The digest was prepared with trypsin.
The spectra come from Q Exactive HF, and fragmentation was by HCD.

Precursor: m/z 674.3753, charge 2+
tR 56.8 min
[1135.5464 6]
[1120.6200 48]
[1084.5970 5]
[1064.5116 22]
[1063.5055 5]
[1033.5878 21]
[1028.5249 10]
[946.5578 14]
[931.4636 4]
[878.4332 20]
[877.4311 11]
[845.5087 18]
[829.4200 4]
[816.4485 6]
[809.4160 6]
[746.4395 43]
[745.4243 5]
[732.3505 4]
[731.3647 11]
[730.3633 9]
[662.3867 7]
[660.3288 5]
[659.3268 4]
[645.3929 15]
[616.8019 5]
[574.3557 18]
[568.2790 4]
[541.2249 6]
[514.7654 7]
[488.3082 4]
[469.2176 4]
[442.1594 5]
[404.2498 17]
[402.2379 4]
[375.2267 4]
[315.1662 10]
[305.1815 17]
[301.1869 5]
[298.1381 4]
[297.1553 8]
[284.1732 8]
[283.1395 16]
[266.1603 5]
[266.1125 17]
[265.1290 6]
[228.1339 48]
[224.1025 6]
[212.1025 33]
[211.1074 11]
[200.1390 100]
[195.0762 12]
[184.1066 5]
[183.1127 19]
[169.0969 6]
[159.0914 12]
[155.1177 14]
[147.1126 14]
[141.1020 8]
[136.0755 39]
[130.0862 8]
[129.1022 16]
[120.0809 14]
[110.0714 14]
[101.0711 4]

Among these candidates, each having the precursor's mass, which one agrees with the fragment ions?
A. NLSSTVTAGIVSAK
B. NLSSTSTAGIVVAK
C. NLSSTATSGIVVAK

Candidate A.

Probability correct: 0.99
Fragment ions:
| m/z | ion |
|---|---|
| 147.1126 | y1 |
| 305.1815 | y3 |
| 404.2498 | y4 |
| 574.3557 | y6 |
| 645.3929 | y7 |
| 746.4395 | y8 |
| 845.5087 | y9 |
| 946.5578 | y10 |
| 1033.5878 | y11 |
| 1120.6200 | y12 |
| 228.1339 | b2 |
| 315.1662 | b3 |
| 129.1022 | y1-H2O |
| 130.0862 | y1-NH3 |
| 211.1074 | b2-NH3 |
| 297.1553 | b3-H2O |
| 298.1381 | b3-NH3 |
| 200.1390 | a2 |